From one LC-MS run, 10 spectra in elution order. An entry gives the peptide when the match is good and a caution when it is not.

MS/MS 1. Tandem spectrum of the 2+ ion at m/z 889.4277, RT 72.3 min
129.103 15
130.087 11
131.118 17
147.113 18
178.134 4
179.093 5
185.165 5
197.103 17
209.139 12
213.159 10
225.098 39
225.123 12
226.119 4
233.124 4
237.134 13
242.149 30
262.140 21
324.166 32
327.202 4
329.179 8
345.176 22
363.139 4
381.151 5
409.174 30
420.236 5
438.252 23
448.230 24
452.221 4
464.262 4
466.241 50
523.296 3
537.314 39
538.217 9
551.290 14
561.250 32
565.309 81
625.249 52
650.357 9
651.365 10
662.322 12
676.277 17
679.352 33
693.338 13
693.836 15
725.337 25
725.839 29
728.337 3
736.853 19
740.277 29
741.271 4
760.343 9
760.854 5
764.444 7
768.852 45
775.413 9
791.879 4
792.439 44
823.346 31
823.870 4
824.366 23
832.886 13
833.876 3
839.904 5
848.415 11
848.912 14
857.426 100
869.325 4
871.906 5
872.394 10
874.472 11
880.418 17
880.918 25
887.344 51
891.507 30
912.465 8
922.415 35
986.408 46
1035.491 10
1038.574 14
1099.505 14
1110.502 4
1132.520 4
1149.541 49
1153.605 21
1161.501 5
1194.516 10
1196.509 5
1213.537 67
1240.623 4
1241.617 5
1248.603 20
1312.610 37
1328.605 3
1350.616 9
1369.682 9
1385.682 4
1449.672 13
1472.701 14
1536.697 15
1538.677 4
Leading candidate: LQSHVNIVFDSEM(+15.99)DK
Confidence in the match: confident
Competing matches: none
Fragment assignments:
  857.426 parent-CH4SO^2
  565.309 b5
  1213.537 y10
  625.249 y5
  887.344 y7
  466.241 b4
  1149.541 y10-CH4SO
  986.408 y8
  768.852 y13^2
  792.439 b7
  225.098 int. SH
  537.314 a5
  1312.610 y11
  922.415 y8-CH4SO
  679.352 b6
  561.250 y5-CH4SO
  324.166 int. SHV
  823.346 y7-CH4SO
  242.149 b2
  891.507 b8
  409.174 y3
  740.277 y6
  725.839 y12^2 13C
  880.918 parent-NH3^2
  725.337 y12^2
  448.230 b4-H2O
  824.366 y14-NH3^2
  345.176 y3-CH4SO
  262.140 y2
  1153.605 b10
  1248.603 y11-CH4SO
  736.853 y13-CH4SO^2
  147.113 y1
  676.277 y6-CH4SO
  197.103 int. SH-CO
  880.418 parent-H2O^2
  693.836 y12-CH4SO^2 13C
  1536.697 y13
  129.103 y1-H2O
  1472.701 y13-CH4SO
  1038.574 b9
  1099.505 y9
  832.886 y14^2
  1449.672 y12
  237.134 int. HV
  693.338 y12-CH4SO^2
  225.123 b2-NH3
  662.322 b6-NH3
  209.139 int. HV-CO
  130.087 y1-NH3
  874.472 b8-NH3
  213.159 int. IV
  775.413 b7-NH3
  1369.682 b12
  760.343 y13-NH3^2
  538.217 y4
  329.179 b3
  764.444 a7
  185.165 int. IV-CO
  1196.509 y10-NH3
  1241.617 b11 13C
  464.262 int. HVNI
  1240.623 b11
  327.202 int. VNI
  823.870 y14-H2O^2
  869.325 y7-H2O

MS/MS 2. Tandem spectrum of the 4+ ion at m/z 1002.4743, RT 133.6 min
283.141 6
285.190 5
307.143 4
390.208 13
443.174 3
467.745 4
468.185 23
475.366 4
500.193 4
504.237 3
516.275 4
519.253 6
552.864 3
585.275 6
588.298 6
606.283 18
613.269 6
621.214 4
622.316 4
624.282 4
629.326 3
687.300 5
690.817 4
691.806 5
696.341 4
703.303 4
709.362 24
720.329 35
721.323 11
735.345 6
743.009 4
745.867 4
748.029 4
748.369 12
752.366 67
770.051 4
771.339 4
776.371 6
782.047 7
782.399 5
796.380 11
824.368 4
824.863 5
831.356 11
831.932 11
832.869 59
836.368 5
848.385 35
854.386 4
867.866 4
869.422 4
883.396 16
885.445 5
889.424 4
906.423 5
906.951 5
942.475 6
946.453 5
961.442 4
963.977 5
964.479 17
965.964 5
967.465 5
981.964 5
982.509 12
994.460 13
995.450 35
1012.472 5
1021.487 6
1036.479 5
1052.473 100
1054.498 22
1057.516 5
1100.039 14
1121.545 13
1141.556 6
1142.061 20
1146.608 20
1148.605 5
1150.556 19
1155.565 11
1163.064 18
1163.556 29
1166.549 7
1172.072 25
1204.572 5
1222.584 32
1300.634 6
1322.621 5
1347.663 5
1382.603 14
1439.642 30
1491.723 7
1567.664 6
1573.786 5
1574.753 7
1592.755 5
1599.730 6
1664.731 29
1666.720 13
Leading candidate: (+43.01)-LKHSQDPGTHVVSHFVNWETPQGC(+57.02)GLGFQNSEQSR
Confidence in the match: confident
Competing matches: none
Fragment assignments:
  1052.473 y9
  752.366 b6
  832.869 y15^2
  720.329 y6
  995.450 y8
  848.385 y7
  1222.584 y11
  1439.642 y13
  1163.556 b31^3
  1664.731 y15
  1172.072 b20^2
  468.185 int. HSQD
  1163.064 b20-H2O^2
  606.283 y5
  883.396 y16^2
  1382.603 y12
  1121.545 b19^2
  390.208 y3
  831.356 y7-NH3
  735.345 b6-NH3
  283.141 int. PQG
  519.253 y4
  1567.664 y14
  824.863 y15-NH3^2 13C
  1204.572 y11-H2O
  906.951 b16^2
  963.977 b17^2
  285.190 b2
  691.806 y12^2
  824.368 y15-NH3^2
  500.193 int. PQGC(+57.02)G
  889.424 b8-NH3
  748.029 b19^3
  703.303 y6-NH3
  622.316 b11^2

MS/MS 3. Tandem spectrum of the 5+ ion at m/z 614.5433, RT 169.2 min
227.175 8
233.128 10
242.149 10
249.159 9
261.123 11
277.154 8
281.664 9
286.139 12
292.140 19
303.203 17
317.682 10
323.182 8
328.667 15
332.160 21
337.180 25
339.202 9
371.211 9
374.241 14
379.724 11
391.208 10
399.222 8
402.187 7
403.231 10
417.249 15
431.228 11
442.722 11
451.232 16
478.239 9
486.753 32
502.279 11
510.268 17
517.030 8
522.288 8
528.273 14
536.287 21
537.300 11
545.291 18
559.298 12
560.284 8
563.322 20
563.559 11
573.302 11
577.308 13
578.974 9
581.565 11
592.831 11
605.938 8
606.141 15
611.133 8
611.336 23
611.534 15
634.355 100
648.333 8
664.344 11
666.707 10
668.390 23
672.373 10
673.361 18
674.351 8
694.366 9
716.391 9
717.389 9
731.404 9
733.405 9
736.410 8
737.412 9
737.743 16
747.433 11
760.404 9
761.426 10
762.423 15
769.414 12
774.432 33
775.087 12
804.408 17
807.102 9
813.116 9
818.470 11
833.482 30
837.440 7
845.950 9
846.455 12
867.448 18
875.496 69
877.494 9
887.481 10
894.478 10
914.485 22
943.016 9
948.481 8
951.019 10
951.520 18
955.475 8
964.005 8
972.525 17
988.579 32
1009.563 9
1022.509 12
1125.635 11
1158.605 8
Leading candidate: (+43.01)-KHVHQIDAVLLSHPDPLHLGALPYAVGK
Confidence in the match: confident
Competing matches: none
Fragment assignments:
  634.355 y6
  875.496 y9
  774.432 y15^2
  486.753 b8^2
  988.579 y10
  337.180 b5^2
  611.336 parent-NH3^5 13C
  668.390 y13^2
  332.160 int. PYA
  536.287 b9^2
  563.322 y11^2
  292.140 b2-NH3
  545.291 b4
  867.448 b15^2
  673.361 b5
  303.203 y3
  972.525 b17^2
  451.232 b7^2
  611.534 parent-NH3^5 13C2
  328.667 b5-NH3^2
  374.241 y4
  528.273 b4-NH3
  286.139 int. DAV
  769.414 b6-NH3
  442.722 b7-NH3^2
  1125.635 y11
  818.470 y8
  431.228 int. PYAV
  592.831 b10^2
  261.123 int. PY
  747.433 y7
  537.300 y5
  242.149 int. QI
  761.426 b13^2
  233.128 int. PY-CO
  666.707 y19^3
  391.208 b3-NH3
  317.682 y6^2
  943.016 y18^2
  717.389 y14-NH3^2
  694.366 b18^3
  339.202 int. GALP
  478.239 b8-NH3^2
  611.133 parent-NH3^5
  227.175 int. LL
  955.475 b8-NH3
  399.222 int. IDAV
  560.284 int. PDPLH
  964.005 b17-NH3^2

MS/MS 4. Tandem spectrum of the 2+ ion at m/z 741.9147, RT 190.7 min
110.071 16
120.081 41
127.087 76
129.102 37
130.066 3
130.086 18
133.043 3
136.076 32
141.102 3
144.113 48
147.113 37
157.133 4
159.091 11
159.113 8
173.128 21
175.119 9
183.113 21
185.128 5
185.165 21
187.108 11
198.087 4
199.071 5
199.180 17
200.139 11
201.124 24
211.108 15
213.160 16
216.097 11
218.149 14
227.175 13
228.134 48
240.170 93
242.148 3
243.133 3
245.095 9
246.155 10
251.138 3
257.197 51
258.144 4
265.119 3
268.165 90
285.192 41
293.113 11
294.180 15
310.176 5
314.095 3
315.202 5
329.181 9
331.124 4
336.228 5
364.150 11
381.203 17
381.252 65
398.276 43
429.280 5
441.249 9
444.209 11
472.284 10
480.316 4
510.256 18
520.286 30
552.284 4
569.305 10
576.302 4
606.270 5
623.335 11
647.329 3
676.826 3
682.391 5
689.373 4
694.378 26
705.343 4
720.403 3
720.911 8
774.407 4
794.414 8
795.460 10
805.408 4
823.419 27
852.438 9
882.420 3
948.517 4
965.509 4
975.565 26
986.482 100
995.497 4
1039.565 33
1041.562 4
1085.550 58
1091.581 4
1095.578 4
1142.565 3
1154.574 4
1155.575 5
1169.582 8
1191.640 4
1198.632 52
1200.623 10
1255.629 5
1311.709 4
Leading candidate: (+43.01)-KLLVYEALEYAK
Confidence in the match: fairly confident
Competing matches: K(+43.01)LLVYEALEYAK [doubtful]
Positional isomers that this scan does not fully resolve.
Fragment assignments, taking the likeliest candidate:
  986.482 y8
  268.165 b2-NH3
  381.252 b3-NH3
  1085.550 y9
  1198.632 y10
  257.197 a2
  144.113 a1
  398.276 b3
  285.192 b2
  147.113 y1
  129.102 y1-H2O
  136.076 imm Y
  823.419 y7
  694.378 y6
  201.124 y2-NH3
  185.165 int. LV-CO
  130.086 y1-NH3
  510.256 y4
  199.180 int. LL-CO
  213.160 int. LV
  218.149 y2
  227.175 int. LL
  293.113 int. YE
  200.139 y2-H2O
  623.335 y5
  364.150 int. YEA
  185.128 int. AL
  157.133 int. AL-CO
  480.316 b4-NH3
  1311.709 y11
  805.408 y7-H2O
  265.119 int. YE-CO
  243.133 int. LE
Another precursor seems to contribute: LNTDPM(+15.99)LLQFFK (2+, m/z 741.89): b2 228.134, y2 294.180, b3 329.181, y3 441.249, b4 444.209, y4 569.305, y5 682.391, y8 1039.565, y10 1255.629

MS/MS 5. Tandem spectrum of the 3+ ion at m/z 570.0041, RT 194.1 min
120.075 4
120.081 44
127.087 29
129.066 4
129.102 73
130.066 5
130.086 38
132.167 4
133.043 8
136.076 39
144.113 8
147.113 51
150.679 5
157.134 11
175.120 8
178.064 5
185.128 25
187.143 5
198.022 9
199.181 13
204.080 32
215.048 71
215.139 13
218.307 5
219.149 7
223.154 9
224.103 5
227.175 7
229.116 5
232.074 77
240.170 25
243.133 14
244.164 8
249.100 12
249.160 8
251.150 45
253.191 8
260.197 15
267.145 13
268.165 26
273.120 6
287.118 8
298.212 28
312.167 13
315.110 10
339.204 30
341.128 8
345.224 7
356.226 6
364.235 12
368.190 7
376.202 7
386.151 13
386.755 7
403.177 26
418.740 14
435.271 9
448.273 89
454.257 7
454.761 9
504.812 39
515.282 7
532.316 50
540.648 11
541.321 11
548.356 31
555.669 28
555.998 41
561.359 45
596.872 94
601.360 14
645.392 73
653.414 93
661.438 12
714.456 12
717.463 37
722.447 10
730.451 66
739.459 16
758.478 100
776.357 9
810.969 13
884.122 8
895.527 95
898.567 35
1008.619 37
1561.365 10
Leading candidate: (+43.01)-AC(+57.02)KLAILHLINGTIK
Confidence in the match: tentative
Competing matches: AC(+57.02)K(+43.01)LAILHLINGTIK [doubtful]
Positional isomers that this scan does not fully resolve.
Fragment assignments, taking the likeliest candidate:
  758.478 y7
  895.527 y8
  596.872 y11^2
  653.414 y12^2
  448.273 y8^2
  645.392 y6
  129.102 y1-H2O
  147.113 y1
  532.316 y5
  561.359 y10^2
  251.150 int. LH
  504.812 y9^2
  130.086 y1-NH3
  1008.619 y9
  717.463 y13^2
  298.212 int. LAI
  403.177 b3
  185.128 int. LA
  260.197 y2
  386.151 b3-NH3
  215.139 int. TI
  199.181 int. IL-CO
  364.235 int. ILH
  157.134 int. LA-CO
  435.271 int. AILH
  223.154 int. LH-CO
  133.043 imm C(cam)
  515.282 y5-NH3
  227.175 int. IL
  273.120 int. NGT
  187.143 int. TI-CO

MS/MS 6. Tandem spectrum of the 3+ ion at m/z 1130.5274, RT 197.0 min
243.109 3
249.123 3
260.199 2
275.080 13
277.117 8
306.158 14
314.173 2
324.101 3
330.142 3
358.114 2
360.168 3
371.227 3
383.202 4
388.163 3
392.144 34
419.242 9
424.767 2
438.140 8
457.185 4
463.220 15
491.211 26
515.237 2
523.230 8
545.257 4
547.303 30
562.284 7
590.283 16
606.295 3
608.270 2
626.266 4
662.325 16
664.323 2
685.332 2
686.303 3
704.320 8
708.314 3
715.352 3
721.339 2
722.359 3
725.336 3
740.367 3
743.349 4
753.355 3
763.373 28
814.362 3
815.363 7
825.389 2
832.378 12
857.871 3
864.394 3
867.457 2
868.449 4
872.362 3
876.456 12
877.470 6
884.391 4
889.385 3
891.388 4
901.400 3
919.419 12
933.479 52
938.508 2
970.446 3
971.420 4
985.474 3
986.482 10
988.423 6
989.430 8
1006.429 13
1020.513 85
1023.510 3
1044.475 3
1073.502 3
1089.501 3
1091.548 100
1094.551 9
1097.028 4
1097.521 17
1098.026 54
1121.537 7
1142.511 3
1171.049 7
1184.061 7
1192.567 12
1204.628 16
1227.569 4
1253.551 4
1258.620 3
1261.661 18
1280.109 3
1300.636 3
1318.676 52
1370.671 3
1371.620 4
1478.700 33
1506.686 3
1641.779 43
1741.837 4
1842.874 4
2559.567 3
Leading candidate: FEDVVNQSSPK(+43.01)NC(+57.02)TVYC(+57.02)GGIASGLTDQLMR
Confidence in the match: confident
Competing matches: none
Fragment assignments:
  1091.548 y10
  1020.513 y9
  933.479 y8
  1318.676 y13
  1641.779 y15
  392.144 b3
  1478.700 y14
  547.303 y4
  763.373 y6
  491.211 b4
  1261.661 y12
  662.325 y5
  590.283 b5
  1204.628 y11
  463.220 a4
  306.158 y2
  275.080 int. NC(+57.02)
  1006.429 b9
  876.456 y7
  1192.567 y21^2
  919.419 b8
  832.378 b7
  419.242 y3
  704.320 b6
  989.430 b9-NH3
  438.140 int. YC(+57.02)GG
  277.117 b2
  562.284 a5
  815.363 b7-NH3
  988.423 b9-H2O
  743.349 int. PK(+43.01)NC(+57.02)TV
  383.202 int. PK(+43.01)N
  1371.620 b12-NH3
  1227.569 y22-NH3^2
  249.123 a2
  330.142 int. NQS
  814.362 b7-H2O
  686.303 b6-H2O
  901.400 b8-H2O
  243.109 int. NQ
  324.101 int. YC(+57.02)
  388.163 int. C(+57.02)GGI
  314.173 int. DVV

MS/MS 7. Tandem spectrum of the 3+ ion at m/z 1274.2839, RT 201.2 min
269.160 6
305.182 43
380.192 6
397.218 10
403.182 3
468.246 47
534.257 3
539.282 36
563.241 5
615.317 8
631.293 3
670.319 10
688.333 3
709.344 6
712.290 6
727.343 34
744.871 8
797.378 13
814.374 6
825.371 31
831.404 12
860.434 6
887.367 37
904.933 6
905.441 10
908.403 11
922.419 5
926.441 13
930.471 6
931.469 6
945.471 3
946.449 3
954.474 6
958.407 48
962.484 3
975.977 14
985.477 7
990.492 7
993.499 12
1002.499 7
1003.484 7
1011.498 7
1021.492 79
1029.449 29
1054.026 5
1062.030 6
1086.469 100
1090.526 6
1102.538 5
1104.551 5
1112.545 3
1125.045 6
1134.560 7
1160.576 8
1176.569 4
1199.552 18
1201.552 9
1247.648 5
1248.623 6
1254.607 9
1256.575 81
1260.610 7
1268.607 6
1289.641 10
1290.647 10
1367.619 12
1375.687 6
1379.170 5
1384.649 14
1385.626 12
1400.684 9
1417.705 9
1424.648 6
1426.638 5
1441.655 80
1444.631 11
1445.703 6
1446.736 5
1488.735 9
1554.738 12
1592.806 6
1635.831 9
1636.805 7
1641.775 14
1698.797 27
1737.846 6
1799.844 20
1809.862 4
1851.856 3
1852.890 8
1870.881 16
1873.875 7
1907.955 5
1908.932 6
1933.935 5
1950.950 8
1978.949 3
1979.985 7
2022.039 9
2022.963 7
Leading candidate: ISSDLDGHPVPK(+43.01)QAFTDVATGSLGQGLGAAC(+57.02)GMAYTGK
Confidence in the match: confident
Competing matches: none
Fragment assignments:
  1086.469 y11
  1256.575 y13
  1441.655 y15
  1021.492 b10
  958.407 y9
  468.246 y4
  305.182 y3
  887.367 y8
  539.282 y5
  727.343 y7
  825.371 b8
  1029.449 y10
  1698.797 y18
  1799.844 y19
  1199.552 y12
  1870.881 y20
  1641.775 y17
  975.977 b18^2
  1384.649 y14
  797.378 a8
  926.441 b17^2
  1554.738 y16
  993.499 a10
  1367.619 y14-NH3
  397.218 int. PK(+43.01)Q
  670.319 y6
  1290.647 b12 13C
  1289.641 b12
  1635.831 b15
  1488.735 b14
  1400.684 y28^2
  1417.705 b13
  744.871 b14^2
  1852.890 y20-H2O
  1950.950 b18
  1011.498 b19^2
  985.477 y21^2
  1003.484 b10-H2O
  1002.499 b19-H2O^2
  709.344 b13^2
  269.160 int. PK(+43.01)
  1090.526 b21^2
  860.434 b16-NH3^2
  1268.607 parent-NH3^3
  1062.030 b20^2
  1125.045 b22-H2O^2
  1424.648 y15-NH3
  922.419 b9
  1933.935 b18-NH3
  631.293 b6
  403.182 b4
  1851.856 b17

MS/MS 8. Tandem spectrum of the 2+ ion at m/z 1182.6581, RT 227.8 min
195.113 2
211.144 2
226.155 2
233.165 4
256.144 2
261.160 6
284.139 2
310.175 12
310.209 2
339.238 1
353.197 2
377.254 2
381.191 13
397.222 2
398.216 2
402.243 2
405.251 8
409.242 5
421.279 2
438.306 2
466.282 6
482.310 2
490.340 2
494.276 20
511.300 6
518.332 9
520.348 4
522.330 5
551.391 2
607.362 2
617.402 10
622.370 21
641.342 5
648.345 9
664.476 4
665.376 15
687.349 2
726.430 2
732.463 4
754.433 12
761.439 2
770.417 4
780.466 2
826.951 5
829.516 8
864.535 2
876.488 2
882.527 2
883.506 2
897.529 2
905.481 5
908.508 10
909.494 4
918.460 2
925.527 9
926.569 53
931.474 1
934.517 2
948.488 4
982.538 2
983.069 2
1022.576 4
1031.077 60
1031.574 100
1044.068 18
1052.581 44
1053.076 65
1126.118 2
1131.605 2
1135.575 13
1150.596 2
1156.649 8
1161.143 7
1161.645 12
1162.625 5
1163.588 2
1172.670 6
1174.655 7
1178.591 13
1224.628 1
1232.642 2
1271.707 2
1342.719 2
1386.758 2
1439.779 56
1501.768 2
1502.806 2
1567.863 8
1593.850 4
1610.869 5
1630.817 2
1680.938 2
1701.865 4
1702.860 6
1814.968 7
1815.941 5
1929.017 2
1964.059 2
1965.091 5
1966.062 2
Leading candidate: LFPPWIK(+43.01)PADTEPPPLLVYK
Confidence in the match: fairly confident
Competing matches: none
Fragment assignments:
  1053.076 y18^2 13C
  1439.779 y13
  926.569 y8
  1052.581 y18^2
  494.276 int. PPWI
  1044.068 y18-NH3^2
  665.376 int. PPWIK(+43.01)
  381.191 int. PPW
  310.175 y2
  754.433 b6
  617.402 int. PPPLLV
  908.508 b7-NH3
  518.332 int. PPPLL
  925.527 b7
  405.251 int. PPPL
  829.516 y7
  1156.649 y10
  261.160 b2
  641.342 b5
  522.330 y4
  409.242 y3
  1610.869 y14
  1022.576 b8
  732.463 y6
  520.348 int. PPLLV
  233.165 a2
  1593.850 y14-NH3
  1271.707 y11
  397.222 int. PWI
  421.279 int. PPLL
  726.430 a6
  897.529 a7
  1126.118 y19^2
  1342.719 y12

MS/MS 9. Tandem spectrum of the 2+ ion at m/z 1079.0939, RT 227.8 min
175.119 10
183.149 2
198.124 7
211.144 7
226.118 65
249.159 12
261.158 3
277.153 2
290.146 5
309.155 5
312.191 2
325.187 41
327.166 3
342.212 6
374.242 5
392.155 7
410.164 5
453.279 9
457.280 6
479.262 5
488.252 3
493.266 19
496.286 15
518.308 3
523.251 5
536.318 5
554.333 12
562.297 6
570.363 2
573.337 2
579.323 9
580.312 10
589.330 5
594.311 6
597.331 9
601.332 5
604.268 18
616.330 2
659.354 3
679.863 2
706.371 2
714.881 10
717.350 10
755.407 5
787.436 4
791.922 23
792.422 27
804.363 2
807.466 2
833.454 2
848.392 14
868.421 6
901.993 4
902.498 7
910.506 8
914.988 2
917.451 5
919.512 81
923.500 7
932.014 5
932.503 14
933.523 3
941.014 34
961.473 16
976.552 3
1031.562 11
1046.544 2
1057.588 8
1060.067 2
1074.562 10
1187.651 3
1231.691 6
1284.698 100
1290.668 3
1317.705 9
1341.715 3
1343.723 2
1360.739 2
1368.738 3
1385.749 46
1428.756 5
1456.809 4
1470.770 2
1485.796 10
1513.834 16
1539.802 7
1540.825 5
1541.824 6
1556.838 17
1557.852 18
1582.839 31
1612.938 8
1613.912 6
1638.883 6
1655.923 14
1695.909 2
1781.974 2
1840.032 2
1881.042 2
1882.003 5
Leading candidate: YIPQVK(+43.01)TPLLLMLGQEDR
Confidence in the match: confident
Competing matches: none
Fragment assignments:
  1284.698 y11
  1385.749 y12
  325.187 int. PQV
  941.014 y16^2
  604.268 y5
  1557.852 y13 13C
  1556.838 y13
  961.473 y8
  496.286 int. PQVK(+43.01)
  932.503 y16-NH3^2
  848.392 y7
  1655.923 y14
  249.159 a2
  1074.562 y9
  175.119 y1
  717.350 y6
  597.331 int. PQVK(+43.01)T
  1539.802 y13-NH3
  1638.883 y14-NH3
  932.014 y16-H2O^2
  601.332 b5
  290.146 y2
  755.407 b6-NH3
  1187.651 y10
  1368.738 y12-NH3
  312.191 int. TPL
  1881.042 y16
  573.337 a5
  277.153 b2

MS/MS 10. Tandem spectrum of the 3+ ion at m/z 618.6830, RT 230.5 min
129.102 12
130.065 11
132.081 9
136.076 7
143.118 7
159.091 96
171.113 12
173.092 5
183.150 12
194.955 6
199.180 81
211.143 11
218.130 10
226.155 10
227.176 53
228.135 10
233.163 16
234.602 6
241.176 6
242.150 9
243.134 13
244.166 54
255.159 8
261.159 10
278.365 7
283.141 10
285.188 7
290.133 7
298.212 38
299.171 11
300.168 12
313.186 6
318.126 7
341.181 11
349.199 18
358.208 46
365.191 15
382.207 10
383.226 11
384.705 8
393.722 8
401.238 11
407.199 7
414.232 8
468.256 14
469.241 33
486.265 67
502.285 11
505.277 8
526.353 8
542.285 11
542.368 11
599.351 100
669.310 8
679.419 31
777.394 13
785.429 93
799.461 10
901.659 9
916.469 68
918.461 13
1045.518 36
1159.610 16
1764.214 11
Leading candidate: LLAVQK(+43.01)LEMWLQNPK
Confidence in the match: fairly confident
Competing matches: none
Fragment assignments:
  599.351 y5
  159.091 imm W
  785.429 y6
  199.180 a2
  916.469 y7
  486.265 y4
  244.166 y2
  227.176 b2
  358.208 y3
  298.212 b3
  1045.518 y8
  469.241 y4-NH3
  679.419 b6-NH3
  468.256 y4-H2O
  243.134 int. LE
  300.168 int. QK(+43.01)
  171.113 int. AV
  129.102 y1-H2O
  341.181 y3-NH3
  299.171 int. AVQ
  228.135 int. VQ
  226.155 y2-H2O
  242.150 int. LQ
  414.232 int. K(+43.01)LE
  384.705 y6-NH3^2
  318.126 int. MW
  143.118 int. AV-CO
  290.133 int. MW-CO

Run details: Species of origin: Homo sapiens. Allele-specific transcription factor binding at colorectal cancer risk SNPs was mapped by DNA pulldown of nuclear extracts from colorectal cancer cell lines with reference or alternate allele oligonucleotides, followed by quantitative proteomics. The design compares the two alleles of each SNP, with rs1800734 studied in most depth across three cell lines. The sample: strain: LoVo. Cleaved with trypsin. Fragmentation mode: HCD.